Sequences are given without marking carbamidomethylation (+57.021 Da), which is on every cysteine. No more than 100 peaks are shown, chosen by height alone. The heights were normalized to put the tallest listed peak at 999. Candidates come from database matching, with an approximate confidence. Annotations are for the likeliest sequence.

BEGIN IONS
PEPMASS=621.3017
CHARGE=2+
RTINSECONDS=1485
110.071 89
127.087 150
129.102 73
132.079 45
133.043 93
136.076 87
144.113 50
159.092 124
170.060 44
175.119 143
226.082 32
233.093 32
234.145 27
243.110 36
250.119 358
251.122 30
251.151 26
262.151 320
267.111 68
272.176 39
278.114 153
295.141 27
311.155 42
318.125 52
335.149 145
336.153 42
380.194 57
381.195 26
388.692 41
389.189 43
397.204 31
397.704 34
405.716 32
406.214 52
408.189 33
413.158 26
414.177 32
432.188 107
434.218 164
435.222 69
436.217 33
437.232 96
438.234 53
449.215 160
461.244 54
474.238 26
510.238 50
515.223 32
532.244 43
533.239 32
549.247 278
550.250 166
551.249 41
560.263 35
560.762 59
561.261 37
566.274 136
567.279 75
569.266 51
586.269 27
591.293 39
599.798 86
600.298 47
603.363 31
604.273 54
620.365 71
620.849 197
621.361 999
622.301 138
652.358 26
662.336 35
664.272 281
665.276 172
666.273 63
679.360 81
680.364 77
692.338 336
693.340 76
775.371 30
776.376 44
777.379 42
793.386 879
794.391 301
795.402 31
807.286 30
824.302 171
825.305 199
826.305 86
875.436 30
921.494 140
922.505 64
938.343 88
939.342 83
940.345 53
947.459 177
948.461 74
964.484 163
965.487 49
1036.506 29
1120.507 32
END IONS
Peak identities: 136.076 (immonium Y), 175.119 (y1), 250.119 (a2), 251.122 (a2 isotope), 262.151 (y2), 278.114 (b2), 311.155 (b5++), 432.188 (b3-NH3), 436.217 (int YK[Carbamyl]T), 449.215 (b3), 474.238 (y8-NH3++), 533.239 (b4-NH3), 604.273 (b5-NH3), 692.338 (y6), 693.340 (y6 isotope), 775.371 (y7-H2O), 793.386 (y7), 794.391 (y7 isotope), 947.459 (y8-NH3), 948.461 (y8-NH3 isotope), 964.484 (y8), 965.487 (y8 isotope)
Match: NYK[Carbamyl]TAPFDSR
Confidence in the match: probable
Precursor error: +4.2 ppm
Intensity explained: 36%
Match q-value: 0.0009
Species: Homo sapiens
Order taken from the database: N1-Y2, P6-D8

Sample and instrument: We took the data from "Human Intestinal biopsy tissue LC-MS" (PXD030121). Sampled organism(s): Homo sapiens. Conditions of this sample: material: colon biopsy tissue; clinical group: severe ulcerative colitis; treatment: none (no infliximab history). Protein cleavage by trypsin. MS instrument: Orbitrap Exploris 480 | fragmentation: HCD.